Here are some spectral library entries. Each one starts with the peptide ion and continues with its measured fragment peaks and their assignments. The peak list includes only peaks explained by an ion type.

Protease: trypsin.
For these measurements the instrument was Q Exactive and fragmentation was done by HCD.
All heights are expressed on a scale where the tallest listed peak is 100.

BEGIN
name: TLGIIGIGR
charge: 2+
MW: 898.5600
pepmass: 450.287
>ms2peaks
	143.1174[9] int(LG-CO)
	158.0918[2] y1-NH3
	171.1124[3] int(LG)
	175.1190[6] y1
	187.1439[84] a2
	215.1140[4] y2-NH3
	215.1384[19] b2
	232.1403[3] y2
	254.1496[2] b3-H2O
	272.1599[22] b3
	284.1972[4] int(LGI)
	328.1984[1] y3-NH3
	341.2167[6] int(GIIG)
	345.2238[1] y3
	385.2177[1] y4-NH3
	402.2451[27] y4
	498.3039[1] y5-NH3
	515.3295[40] y5
	628.4150[8] y6
	685.4339[100] y7
	798.5170[1] y8
END
Assignment confidence: confident

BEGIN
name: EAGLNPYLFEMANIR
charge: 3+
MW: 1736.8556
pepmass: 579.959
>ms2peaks
	143.1178[6] int(GL-CO)
	158.0925[3] y1-NH3
	171.1126[5] int(GL)
	173.0926[5] a2
	175.1191[20] y1
	183.0768[12] b2-H2O
	186.0879[5] int(AN)
	200.1394[3] int(LN-CO)
	212.1029[6] int(NP)
	228.1344[7] int(LN)
	233.1285[27] int(PY-CO)
	233.1644[8] int(LF-CO)
	249.1234[15] int(FE-CO)
	258.1082[3] b3
	261.1236[18] int(PY)
	261.1596[5] int(LF)
	271.1762[5] y2-NH3
	277.1185[15] int(FE)
	285.1559[11] int(GLN)
	288.2028[6] y2
	317.1283[5] int(MAN)
	325.1867[19] int(LNP)
	353.1821[14] b4-H2O
	374.2078[11] int(PYL)
	375.1675[8] int(NPY)
	385.2197[6] y3-NH3
	402.2480[16] y3
	456.2568[2] y4-NH3
	467.2249[24] b5-H2O
	473.2837[47] y4
	485.2356[24] b5
	564.2792[7] b6-H2O
	565.2641[12] b6-NH3
	582.2881[15] b6
	604.3244[92] y5
	650.3201[3] int(PYLFE)
	715.3546[12] y6-H2O
	728.3242[15] b7-NH3
	733.3675[67] y6
	745.3540[10] b7
	841.4095[2] b8-NH3
	858.4370[8] b8
	862.4279[3] y7-H2O
	880.4349[100] y7
	993.5196[49] y8
	1156.5861[5] y9
	1157.5890[5] y9 iso1
END
Assignment confidence: confident

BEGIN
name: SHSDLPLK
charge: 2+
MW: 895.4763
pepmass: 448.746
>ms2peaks
	147.1124[64] y1
	197.1026[24] a2
	225.0974[100] b2
	260.1956[12] y2
	319.1502[6] b6^2
	339.2386[6] y3-H2O
	357.2491[46] y3
	396.2234[10] y7-H2O^2
	405.2269[12] y7^2
	409.1434[9] b4-H2O
	427.1550[12] b4
	439.7401[6] precursor-H2O^2
	470.3311[27] y4
	522.2299[13] b5-H2O
	540.2394[67] b5
	585.3632[7] y5
	637.2889[7] b6
	672.3891[43] y6
END
Assignment confidence: confident

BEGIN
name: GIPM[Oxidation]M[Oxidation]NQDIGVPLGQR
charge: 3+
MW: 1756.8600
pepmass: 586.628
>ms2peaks
	143.1176[14] a2
	157.0966[3] int(GV)
	171.1119[2] b2
	175.1184[3] y1
	183.1486[7] int(IP-CO)
	197.1271[2] int(VP)
	211.1434[2] int(IP)
	245.0950[3] int(PM[Oxidation])
	285.6707[20] y5^2
	286.1404[3] int(DIG)
	343.1690[2] y3-NH3
	360.1967[16] y3
	473.2879[12] y4
	506.1731[5] int(PM[Oxidation]M[Oxidation]N)
	553.3163[6] y5-NH3
	570.3348[100] y5
	726.4238[38] y7
	749.2584[27] int(PM[Oxidation]M[Oxidation]NQD)
	839.5121[8] y8
	902.3429[2] b8-NH3
	919.3643[8] b8
	1089.4644[3] b10
END
Assignment confidence: confident

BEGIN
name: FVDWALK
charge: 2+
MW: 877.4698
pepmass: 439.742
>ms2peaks
	147.1126[26] y1
	159.0914[13] immonium W
	185.1287[2] int(AL)
	219.1487[100] a2
	242.1858[4] y2-H2O
	247.1436[14] b2
	258.1238[11] int(WA)
	260.1963[39] y2
	274.1185[15] int(DW-CO)
	302.1132[52] int(DW)
	331.2335[31] y3
	362.1721[3] b3
	371.2060[3] int(WAL)
	373.1497[63] int(DWA)
	401.1830[13] int(VDW)
	472.2220[13] int(VDWA)
	486.2358[5] int(DWAL)
	517.3132[37] y4
	632.3384[83] y5
	731.4099[32] y6
END
Assignment confidence: confident